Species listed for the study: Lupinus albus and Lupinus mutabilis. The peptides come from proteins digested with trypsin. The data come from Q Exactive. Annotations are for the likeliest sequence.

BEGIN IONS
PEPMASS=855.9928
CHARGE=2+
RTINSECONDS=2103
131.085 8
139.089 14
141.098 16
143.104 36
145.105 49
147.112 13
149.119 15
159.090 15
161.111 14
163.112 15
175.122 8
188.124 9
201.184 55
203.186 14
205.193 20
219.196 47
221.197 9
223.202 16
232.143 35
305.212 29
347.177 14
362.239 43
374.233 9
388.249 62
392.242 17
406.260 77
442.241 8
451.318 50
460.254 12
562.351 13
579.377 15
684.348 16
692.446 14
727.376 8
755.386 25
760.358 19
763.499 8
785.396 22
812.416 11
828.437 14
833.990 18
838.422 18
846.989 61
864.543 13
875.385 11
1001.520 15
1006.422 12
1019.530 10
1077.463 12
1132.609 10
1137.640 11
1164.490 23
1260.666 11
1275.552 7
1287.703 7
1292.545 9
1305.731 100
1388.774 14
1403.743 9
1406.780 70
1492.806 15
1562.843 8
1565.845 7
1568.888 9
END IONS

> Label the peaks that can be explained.
305.21 (whole tag), 406.26 (b1), 451.32 (y1), 562.35 (y2-NH3), 579.38 (y2), 763.50 (y4), 846.99 (p-H2O++), 864.54 (y5), 1001.52 (b8-H2O), 1019.53 (b8), 1132.61 (b9), 1137.64 (y8), 1260.67 (b10), 1305.73 (y10)

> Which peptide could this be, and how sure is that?
[iTRAQ8plex]-TPAGSETALQK[iTRAQ8plex]
Match confidence: very high, 99%
Close rivals: none in contention

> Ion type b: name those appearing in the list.
b1, b8, b9 and b10.